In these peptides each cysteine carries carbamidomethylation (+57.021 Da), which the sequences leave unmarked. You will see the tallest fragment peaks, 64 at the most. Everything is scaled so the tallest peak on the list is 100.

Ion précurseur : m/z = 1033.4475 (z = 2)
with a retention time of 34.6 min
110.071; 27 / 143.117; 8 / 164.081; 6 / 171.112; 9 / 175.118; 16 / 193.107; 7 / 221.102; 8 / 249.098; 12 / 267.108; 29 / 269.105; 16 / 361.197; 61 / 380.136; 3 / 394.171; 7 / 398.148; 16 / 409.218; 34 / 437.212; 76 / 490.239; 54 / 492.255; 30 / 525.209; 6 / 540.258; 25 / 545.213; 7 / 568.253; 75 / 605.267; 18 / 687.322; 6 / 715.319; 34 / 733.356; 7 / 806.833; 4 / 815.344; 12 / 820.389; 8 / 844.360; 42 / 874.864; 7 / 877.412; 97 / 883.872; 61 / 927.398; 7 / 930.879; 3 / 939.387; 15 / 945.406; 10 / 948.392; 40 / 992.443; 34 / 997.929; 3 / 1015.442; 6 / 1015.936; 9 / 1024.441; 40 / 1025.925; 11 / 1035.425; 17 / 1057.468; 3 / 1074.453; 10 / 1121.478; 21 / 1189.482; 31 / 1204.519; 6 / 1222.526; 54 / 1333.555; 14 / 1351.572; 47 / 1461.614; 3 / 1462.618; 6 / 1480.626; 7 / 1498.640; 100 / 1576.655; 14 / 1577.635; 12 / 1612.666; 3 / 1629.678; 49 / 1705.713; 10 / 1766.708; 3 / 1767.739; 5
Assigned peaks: H immonium (110.071), a2 (143.117), b2 (171.112), y1 (175.118), internal EH-H2O (249.098), internal EH (267.108), internal HM (269.105), y2 (361.197), internal EHM-H2O (380.136), internal EHM (398.148), a4 (409.218), b4 (437.212), y3 (490.239), a5 (540.258), internal EHMF (545.213), b5 (568.253), y4 (605.267), a6 (687.322), b6 (715.319), y5 (733.356), y13-NH3++ (806.833), y13++ (815.344), y6 (820.389), b7 (844.360), y14-H2O++ (874.864), y7 (877.412), y14++ (883.872), b8-H2O (927.398), y15-H2O++ (939.387), b8 (945.406), y15++ (948.392), y8 (992.443), y16++ (997.929), prec-H2O++ (1024.441), b9 (1074.453), y9 (1121.478), b10 (1189.482), y10-H2O (1204.519), y10 (1222.526), y11 (1351.572), b13 (1461.614), y12-H2O (1480.626), y12 (1498.640), b14 (1576.655), y13-NH3 (1612.666), y13 (1629.678)
Best hit: AVEHMFETEDGSKDEWR
ID confidence: 0.99
Alternatives: none found
Backbone bonds with an ion: 16 of 16
Source protein: Spindlin-1 (SPIN1, Q9Y657)
Location: 136-152
Measured neutral mass: 2064.880 Da

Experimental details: Species of origin: Homo sapiens. Proteins were cut into peptides with trypsin. Fragment ions were generated by HCD.